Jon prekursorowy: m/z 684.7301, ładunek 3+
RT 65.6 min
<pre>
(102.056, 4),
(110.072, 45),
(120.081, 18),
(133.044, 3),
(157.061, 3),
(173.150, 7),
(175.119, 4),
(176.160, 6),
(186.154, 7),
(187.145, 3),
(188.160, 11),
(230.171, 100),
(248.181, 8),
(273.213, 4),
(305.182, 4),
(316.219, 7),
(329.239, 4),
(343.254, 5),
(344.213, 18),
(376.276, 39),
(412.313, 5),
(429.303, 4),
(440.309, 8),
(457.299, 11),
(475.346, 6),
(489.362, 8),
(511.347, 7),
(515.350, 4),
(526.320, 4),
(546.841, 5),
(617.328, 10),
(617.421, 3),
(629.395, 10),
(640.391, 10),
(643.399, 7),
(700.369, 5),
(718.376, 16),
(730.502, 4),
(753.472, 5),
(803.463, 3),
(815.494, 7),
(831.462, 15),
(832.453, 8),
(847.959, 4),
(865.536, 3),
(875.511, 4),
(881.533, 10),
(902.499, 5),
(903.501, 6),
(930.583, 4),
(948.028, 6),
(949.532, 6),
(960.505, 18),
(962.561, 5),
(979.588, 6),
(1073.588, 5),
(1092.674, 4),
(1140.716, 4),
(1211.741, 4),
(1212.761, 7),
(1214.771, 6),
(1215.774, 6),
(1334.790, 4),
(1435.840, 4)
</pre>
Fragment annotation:
102.056 immonium E
120.081 immonium F
133.044 immonium C(cam)
230.171 cleaved tag
316.219 a1
344.213 b1
376.276 y1
429.303 a2
457.299 b2
515.350 y2-NH3
546.841 y7++
617.328 b3
629.395 y3-NH3
700.369 b4-H2O
718.376 b4
803.463 a5
815.494 y5-NH3
831.462 b5
960.505 b6
962.561 y6-NH3
979.588 y6
1073.588 b7
1092.674 y7
1334.790 y9
1435.840 y10
Call: (+229.16)-NLC(+57.02)TLELFSVNRK(+229.16)
Probability: 99%
PTMs: a TMT 6/10/11-plex tag on the N-terminus, carbamidomethylation on C3 and a TMT 6/10/11-plex tag on K13; Chemical formula: C85[13C]8H156N22[15N]2O25S; Protein match: Titin (Ttn, A2ASS6); Position in protein: 21138-21150; Taxon: Mus musculus; Precursor neutral mass: 2051.168 Da; Residues whose order the peaks leave open: F8-R12

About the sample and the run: The sample was sourced from Mus musculus. Sample details: material: skeletal muscle. The proteins were cleaved with trypsin. Instrument = Q Exactive HF.